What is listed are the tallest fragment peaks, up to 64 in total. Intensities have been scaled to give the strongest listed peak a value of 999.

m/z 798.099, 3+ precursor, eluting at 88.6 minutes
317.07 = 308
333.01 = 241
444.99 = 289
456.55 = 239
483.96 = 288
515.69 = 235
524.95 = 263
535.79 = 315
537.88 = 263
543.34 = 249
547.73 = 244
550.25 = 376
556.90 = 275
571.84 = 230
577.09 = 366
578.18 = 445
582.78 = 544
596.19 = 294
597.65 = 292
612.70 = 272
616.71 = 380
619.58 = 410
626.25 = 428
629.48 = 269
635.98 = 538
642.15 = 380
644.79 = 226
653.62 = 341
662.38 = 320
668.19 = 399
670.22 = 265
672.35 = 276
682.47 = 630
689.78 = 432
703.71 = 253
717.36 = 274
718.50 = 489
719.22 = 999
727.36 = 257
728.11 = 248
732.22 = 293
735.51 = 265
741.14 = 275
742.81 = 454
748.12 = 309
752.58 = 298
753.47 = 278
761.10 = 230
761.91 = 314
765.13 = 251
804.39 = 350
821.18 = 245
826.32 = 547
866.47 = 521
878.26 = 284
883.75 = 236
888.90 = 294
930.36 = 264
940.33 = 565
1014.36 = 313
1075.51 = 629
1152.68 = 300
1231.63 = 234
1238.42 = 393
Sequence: DKGIVLDEPSVVAIRQEGGPNAK (99%)
PTMs: none
Theoretical neutral mass: 2391.2758 Da
Share of listed intensity explained: 22%
Bonds covered: 10 of 22
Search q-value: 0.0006
Protein: Cell shape-determining protein MreB (mreB, Q0KFF6)
Species: Cupriavidus necator
Peak labels: y6 (543.34), b6 (626.25), b13++ (662.38), y13++ (670.22), y7 (672.35), y21+++ (717.36), b14++ (719.22), y15++ (761.91), y16++ (826.32), y18++ (940.33), y21++ (1075.51)

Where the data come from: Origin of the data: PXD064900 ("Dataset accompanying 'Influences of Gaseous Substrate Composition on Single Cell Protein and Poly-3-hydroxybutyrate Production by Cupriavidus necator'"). Species sampled: Cupriavidus necator H16. Recorded for this sample: strain: H16 (ATCC 17699); material: cell pellet; medium: defined minimal medium DSM 55 modified. Digestion was done with trypsin. Mass spectrometer used: Orbitrap Fusion Lumos. Fragments were measured at unit resolution, so match them within 0.5 m/z.